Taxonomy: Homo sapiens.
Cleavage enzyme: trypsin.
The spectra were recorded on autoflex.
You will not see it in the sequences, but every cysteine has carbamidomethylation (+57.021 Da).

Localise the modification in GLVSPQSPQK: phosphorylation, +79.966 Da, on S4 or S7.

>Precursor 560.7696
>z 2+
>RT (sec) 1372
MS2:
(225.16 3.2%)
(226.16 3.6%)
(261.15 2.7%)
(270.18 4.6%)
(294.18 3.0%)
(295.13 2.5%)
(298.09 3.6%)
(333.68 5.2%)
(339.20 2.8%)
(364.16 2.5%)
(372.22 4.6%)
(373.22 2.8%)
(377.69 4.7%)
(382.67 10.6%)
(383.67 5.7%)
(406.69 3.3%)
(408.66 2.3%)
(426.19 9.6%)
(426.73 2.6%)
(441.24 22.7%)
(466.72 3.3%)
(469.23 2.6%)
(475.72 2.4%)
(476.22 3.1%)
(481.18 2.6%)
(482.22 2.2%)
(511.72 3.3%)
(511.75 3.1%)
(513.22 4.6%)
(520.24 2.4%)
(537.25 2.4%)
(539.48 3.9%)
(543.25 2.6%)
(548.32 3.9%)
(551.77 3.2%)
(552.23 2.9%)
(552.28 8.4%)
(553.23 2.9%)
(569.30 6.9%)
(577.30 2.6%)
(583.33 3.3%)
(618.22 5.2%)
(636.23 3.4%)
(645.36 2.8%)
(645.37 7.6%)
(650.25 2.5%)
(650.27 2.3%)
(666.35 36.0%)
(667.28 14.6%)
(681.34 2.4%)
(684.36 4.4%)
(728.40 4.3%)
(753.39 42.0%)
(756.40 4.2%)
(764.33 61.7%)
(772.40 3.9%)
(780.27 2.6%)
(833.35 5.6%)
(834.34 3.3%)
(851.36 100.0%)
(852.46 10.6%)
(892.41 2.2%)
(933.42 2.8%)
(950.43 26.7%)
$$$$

The modified residue is S7: GLVSPQS[Phospho]PQK. Putting the modification on S7 matches y6 2+ at 382.67, y5 at 667.28 and y6 at 764.33; putting it on S4 does not.

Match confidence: almost certain
Peak identities:
* 372.22 = y3
* 667.28 = y5
* 764.33 = y6
* 382.67 = y6 2+
* 851.36 = y7
* 426.19 = y7 2+
* 950.43 = y8
* 475.72 = y8 2+
* 270.18 = b3
* 441.24 = y4-H3PO4
* 569.30 = y5-H3PO4
* 650.25 = y5-NH3
* 666.35 = y6-H3PO4
* 333.68 = y6-H3PO4 2+
* 753.39 = y7-H3PO4
* 833.35 = y7-H2O
* 834.34 = y7-NH3
* 852.46 = y8-H3PO4
* 426.73 = y8-H3PO4 2+
* 339.20 = b4-H2O